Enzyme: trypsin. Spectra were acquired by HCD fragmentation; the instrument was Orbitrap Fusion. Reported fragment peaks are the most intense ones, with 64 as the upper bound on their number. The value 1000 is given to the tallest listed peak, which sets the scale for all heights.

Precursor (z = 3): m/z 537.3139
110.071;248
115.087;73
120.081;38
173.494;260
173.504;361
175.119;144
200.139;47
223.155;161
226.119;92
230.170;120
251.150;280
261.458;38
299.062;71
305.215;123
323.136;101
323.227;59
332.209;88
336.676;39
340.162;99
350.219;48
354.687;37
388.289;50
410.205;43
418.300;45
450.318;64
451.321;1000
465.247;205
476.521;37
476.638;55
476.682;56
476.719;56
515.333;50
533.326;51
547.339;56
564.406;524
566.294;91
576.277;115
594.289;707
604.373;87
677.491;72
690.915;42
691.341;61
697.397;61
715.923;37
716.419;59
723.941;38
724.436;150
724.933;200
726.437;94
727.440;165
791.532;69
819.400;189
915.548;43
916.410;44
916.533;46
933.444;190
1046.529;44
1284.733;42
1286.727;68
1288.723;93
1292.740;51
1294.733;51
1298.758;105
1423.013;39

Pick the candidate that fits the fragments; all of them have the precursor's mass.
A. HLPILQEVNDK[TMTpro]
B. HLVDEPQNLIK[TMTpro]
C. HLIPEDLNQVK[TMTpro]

Select B (HLVDEPQNLIK[TMTpro]).

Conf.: very high, 99%
Matched peaks: 110.07 -> imm(H), 223.16 -> a2+, 226.12 -> internal-PQ, 251.15 -> b2+, 305.22 -> tag ion, 332.21 -> b3-H2O+, 340.16 -> internal-PQN, 350.22 -> b3+, 410.21 -> b7++, 451.32 -> y1+, 465.25 -> b4+, 564.41 -> y2+, 566.29 -> a5+, 576.28 -> b5-H2O+, 594.29 -> b5+, 677.49 -> y3+, 691.34 -> b6+, 791.53 -> y4+, 819.40 -> b7+, 916.41 -> b8-NH3+, 933.44 -> b8+, 1046.53 -> b9+